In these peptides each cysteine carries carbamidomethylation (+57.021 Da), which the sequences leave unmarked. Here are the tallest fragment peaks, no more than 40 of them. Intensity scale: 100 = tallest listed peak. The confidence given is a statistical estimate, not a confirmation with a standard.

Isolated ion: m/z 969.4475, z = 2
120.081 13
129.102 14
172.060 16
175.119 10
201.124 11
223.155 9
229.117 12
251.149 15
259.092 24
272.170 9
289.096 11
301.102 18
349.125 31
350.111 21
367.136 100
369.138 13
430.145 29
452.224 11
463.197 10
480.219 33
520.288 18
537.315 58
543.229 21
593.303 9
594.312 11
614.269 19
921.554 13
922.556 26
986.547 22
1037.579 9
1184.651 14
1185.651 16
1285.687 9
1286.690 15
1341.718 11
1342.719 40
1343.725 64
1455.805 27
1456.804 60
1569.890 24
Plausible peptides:
* CQLLDDLTTSEMDQLR | low, 60%
* something else | low, 40%
Precursor neutral mass: 1936.880 Da
Annotated peaks: y(1) at 175.119, b(2) at 289.096

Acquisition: Sampled organism(s): Mus musculus. Enzyme used for proteolysis: trypsin. Acquisition: HCD on Q Exactive.